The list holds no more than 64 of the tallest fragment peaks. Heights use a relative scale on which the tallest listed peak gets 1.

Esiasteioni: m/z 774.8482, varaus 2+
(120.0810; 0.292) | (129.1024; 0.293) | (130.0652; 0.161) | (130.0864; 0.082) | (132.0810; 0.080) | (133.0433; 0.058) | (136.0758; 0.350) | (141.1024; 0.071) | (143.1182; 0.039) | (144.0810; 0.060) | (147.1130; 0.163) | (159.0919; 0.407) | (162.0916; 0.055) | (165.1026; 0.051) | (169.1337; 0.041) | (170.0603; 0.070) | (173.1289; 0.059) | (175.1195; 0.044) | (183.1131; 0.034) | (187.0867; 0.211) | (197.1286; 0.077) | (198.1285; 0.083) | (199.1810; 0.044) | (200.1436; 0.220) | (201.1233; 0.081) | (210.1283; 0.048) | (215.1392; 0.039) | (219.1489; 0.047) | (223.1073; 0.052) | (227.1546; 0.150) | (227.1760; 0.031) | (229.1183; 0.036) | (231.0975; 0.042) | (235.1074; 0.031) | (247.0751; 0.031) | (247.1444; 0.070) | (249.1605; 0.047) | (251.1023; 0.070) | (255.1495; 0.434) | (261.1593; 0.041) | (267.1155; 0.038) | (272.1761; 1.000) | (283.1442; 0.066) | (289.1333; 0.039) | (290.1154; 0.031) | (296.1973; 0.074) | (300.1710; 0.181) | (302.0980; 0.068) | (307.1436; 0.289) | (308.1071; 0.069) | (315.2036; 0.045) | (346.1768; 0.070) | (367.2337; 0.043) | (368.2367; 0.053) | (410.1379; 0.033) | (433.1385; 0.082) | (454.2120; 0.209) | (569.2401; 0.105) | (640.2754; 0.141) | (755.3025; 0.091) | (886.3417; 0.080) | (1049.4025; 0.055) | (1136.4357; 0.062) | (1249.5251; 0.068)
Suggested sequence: WILSYMDADFC[Carbamidomethyl]K
Confidence: very strong, 99%
Modifications: carbamidomethylation on C11
Molecular formula: C71H101N15O20S2
Mass error: +1.9 ppm
Intensity explained: 64%
Bond coverage: 10 of 11
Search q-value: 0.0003
Organism: Treponema denticola
Order not fixed by the main ion series: W1-I2
Fragment ions: imm F at 120.08; y1-18 at 129.10; y1-17 at 130.09; imm C(cam) at 133.04; imm Y at 136.08; y1 at 147.11; imm W at 159.09; internal-LS-28 at 173.13; internal-LS-18 at 183.11; internal-IL-28 at 199.18; internal-LS at 201.12; internal-SY-28 at 223.11; internal-IL at 227.18; internal-MD at 247.08; internal-SY at 251.10; a2 at 272.18; y2-18 at 289.13; y2-17 at 290.12; b2 at 300.17; internal-DAD at 302.10; y2 at 307.14; internal-FC[Carbamidomethyl] at 308.11; internal-YMD at 410.14; internal-MDAD at 433.14; y3 at 454.21; y4 at 569.24; y5 at 640.28; y6 at 755.30; y7 at 886.34; y8 at 1049.40; y9 at 1136.44; y10 at 1249.53

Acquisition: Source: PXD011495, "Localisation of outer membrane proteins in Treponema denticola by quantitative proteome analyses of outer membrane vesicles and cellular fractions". Organism(s): Treponema denticola ATCC 35405. Experimental condition: strain: ATCC 35405. Digested with trypsin. Fragmentation by HCD; spectra measured on Q Exactive.